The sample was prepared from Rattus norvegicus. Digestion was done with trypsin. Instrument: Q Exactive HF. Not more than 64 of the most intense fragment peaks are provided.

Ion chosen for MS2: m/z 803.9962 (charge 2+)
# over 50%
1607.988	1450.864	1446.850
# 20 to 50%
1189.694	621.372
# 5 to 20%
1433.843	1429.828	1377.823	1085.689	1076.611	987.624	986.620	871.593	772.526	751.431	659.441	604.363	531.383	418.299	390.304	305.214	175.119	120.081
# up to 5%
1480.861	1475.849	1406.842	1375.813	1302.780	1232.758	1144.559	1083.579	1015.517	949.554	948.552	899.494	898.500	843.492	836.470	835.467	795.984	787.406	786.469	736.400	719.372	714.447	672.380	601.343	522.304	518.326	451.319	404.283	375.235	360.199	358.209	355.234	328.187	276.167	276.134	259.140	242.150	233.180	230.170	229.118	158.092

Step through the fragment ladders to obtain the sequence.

The precursor has m/z 803.9962 and charge 2+, which gives a neutral mass of 1605.978 Da.

y ions: C-terminus first, starting mass water plus a proton (19.018):
y1 175.119: +156.101 = R
y2 276.167: +101.048 = T
y3 375.235: +99.068 = V
y4 522.304: +147.069 = F
y5 621.372: +99.068 = V
y6 736.400: +115.028 = D
y7 835.467: +99.067 = V
y8 948.552: +113.085 = L/I
y9 1076.611: +128.059 = Q
y10 1189.694: +113.083 = L/I
The last y ion falls 417.29 short of MH+, which corresponds to L/I with the terminal +304.21

The b series is read from the N-terminus and starts from a proton (1.007):
b1 418.299: +417.292 = L/I with the terminal +304.21
b2 531.383: +113.084 = L/I
b3 659.441: +128.058 = Q
b4 772.526: +113.085 = L/I
b5 871.593: +99.067 = V
b6 986.620: +115.027 = D
b7 1085.689: +99.069 = V
b8 1232.758: +147.069 = F
Between the last b ion and the whole peptide (MH+ - H2O): 356.22 = a stretch that the mass alone does not identify

matched_peptide = [+304.2071]-ILQLVDVFVTR; calculated_mass = 1605.978 Da. The masses do not tell L from I, so that choice is not read from the ladders.

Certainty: almost certain
Marked peaks:
immonium F	120.081
y1-NH3	158.092
y1	175.119
y2-NH3	259.140
y2	276.167
cleaved tag	305.214
int(LVD)	328.187
int(LQL)	355.234
y3-NH3	358.209
y3	375.235
a1	390.304
b1	418.299
y4	522.304
b2	531.383
y5	621.372
b3	659.441
y6-NH3	719.372
y6	736.400
b4	772.526
y7	835.467
y7 M+1	836.470
b5	871.593
y8	948.552
y8 M+1	949.554
b6	986.620
b6 M+1	987.624
y9	1076.611
b7	1085.689
y10	1189.694
b8	1232.758